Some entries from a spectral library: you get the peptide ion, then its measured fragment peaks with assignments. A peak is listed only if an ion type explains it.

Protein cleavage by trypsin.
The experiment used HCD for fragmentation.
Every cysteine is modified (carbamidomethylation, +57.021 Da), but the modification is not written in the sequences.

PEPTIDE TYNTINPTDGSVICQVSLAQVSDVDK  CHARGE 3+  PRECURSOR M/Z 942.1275
173.128 / 120 [internal-SL-CO]
183.113 / 111 [internal-SL-H2O]
198.087 / 162 [internal-NT-H2O]
200.103 / 166 [internal-AQ]
200.139 / 93 [internal-IN-CO]
201.124 / 106 [internal-SL]
216.097 / 147 [internal-NT]
228.135 / 95 [internal-IN]
237.123 / 286 [a2]
244.129 / 128 [y2-H2O]
262.140 / 374 [y2]
265.118 / 168 [b2]
274.121 / 112 [internal-IC]
289.096 / 269 [internal-CQ]
299.172 / 113 [internal-AQV]
361.151 / 125 [b3-H2O]
361.208 / 206 [y3]
379.161 / 141 [b3]
462.198 / 300 [b4-H2O]
476.235 / 300 [y4]
480.208 / 262 [b4]
563.267 / 632 [y5]
575.282 / 304 [b5-H2O]
593.293 / 377 [b5]
662.336 / 335 [y6]
689.326 / 151 [b6-H2O]
707.335 / 492 [b6]
724.858 / 164 [y13++]
725.353 / 191 [y13++ M+1]
773.369 / 112 [y7-NH3]
790.392 / 414 [y7]
861.428 / 785 [y8]
974.511 / 312 [y9]
1059.521 / 391 [y20++]
1061.547 / 1000 [y10]
1116.549 / 250 [y21++]
1146.504 / 105 [b11-H2O]
1160.612 / 242 [y11]
1376.673 / 203 [b13]
1448.709 / 237 [y13]
1561.794 / 107 [y14]
Confidence: confident, 99%

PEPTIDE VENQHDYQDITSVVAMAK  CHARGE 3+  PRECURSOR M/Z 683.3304
201.123 / 509 [a2]
218.149 / 199 [y2]
229.118 / 376 [b2]
349.190 / 153 [y3]
380.165 / 79 [internal-NQH]
420.228 / 310 [y4]
507.717 / 212 [b8++]
519.295 / 347 [y5]
565.230 / 797 [b9++]
608.276 / 179 [b5]
618.364 / 193 [y6]
621.773 / 240 [b10++]
672.297 / 292 [b11++]
677.324 / 95 [parent-H2O+++]
677.659 / 146 [parent-NH3+++]
705.396 / 585 [y7]
723.305 / 106 [b6]
806.442 / 1000 [y8]
886.371 / 162 [b7]
910.438 / 140 [y16++]
919.529 / 129 [y9]
1014.424 / 128 [b8]
1034.557 / 185 [y10]
1129.455 / 478 [b9]
Confidence: confident, 99%